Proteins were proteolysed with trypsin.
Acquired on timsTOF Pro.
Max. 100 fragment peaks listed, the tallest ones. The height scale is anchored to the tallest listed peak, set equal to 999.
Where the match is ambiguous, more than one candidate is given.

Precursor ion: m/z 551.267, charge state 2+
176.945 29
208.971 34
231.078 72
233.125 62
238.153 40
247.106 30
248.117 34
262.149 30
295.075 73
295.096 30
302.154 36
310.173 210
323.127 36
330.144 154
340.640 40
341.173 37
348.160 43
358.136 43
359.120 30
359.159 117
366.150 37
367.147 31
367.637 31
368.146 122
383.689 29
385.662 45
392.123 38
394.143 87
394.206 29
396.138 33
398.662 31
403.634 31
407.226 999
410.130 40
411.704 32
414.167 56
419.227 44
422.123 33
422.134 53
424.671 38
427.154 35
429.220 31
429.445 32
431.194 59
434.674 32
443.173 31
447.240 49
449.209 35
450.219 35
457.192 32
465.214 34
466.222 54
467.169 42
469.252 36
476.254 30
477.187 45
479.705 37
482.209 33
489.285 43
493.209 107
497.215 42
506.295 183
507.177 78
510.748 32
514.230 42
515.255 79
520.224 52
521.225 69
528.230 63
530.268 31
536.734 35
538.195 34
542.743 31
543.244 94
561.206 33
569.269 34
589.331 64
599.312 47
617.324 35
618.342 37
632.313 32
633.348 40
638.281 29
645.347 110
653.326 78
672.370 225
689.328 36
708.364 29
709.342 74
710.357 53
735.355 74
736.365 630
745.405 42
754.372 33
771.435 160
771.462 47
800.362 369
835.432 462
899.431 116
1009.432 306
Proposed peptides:
#1 TTVM(ox)M(ox)VPYK (99%)
Theoretical neutral mass: 1100.5246 Da
Share of listed intensity explained: 43%
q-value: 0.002
Labelled peaks:
m/z 310.17: y2
m/z 407.23: y3
m/z 506.30: y4
m/z 653.33: y5
m/z 800.36: y6
m/z 899.43: y7
m/z 450.22: y7 2+
m/z 449.21: b4
m/z 589.33: y5-CH4SO
m/z 736.37: y6-CH4SO
m/z 835.43: y7-CH4SO
m/z 431.19: b4-H2O
m/z 394.14: int VM(ox)M(ox)
m/z 493.21: int VM(ox)M(ox)V